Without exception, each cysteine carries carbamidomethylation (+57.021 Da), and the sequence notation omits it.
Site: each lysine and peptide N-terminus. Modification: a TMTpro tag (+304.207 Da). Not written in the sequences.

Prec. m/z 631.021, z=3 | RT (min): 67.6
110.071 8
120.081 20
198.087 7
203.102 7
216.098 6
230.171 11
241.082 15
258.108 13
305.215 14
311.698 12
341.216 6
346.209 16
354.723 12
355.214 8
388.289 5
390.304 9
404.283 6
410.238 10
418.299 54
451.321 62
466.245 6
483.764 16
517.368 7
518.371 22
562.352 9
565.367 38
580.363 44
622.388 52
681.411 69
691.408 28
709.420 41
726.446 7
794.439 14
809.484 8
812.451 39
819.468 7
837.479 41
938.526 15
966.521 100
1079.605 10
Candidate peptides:
- LFGSQEIMTEK, probability 0.99
Matched intensity: 80%
Bonds covered: 10 of 10
Organism: Homo sapiens
Order not fixed by the main ion series: none
Assigned peaks: 451.321 -> y_1; 580.363 -> y_2; 681.411 -> y_3; 812.451 -> y_4; 418.299 -> b_1; 565.367 -> b_2; 622.388 -> b_3; 709.420 -> b_4; 837.479 -> b_5; 966.521 -> b_6; 1079.605 -> b_7; 562.352 -> y_2-18; 794.439 -> y_4-18; 691.408 -> b_4-18; 819.468 -> b_5-18; 390.304 -> a_1; 809.484 -> a_5; 938.526 -> a_6; 198.087 -> int(SQ-18); 216.098 -> int(SQ); 258.108 -> int(QE); 120.081 -> F immonium; 305.215 -> cleaved tag

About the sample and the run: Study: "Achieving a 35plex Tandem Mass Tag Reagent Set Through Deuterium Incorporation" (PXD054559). Sample organism: Homo sapiens. Experimental condition: material: cells. Digestion enzyme: trypsin. The spectra were recorded with HCD fragmentation.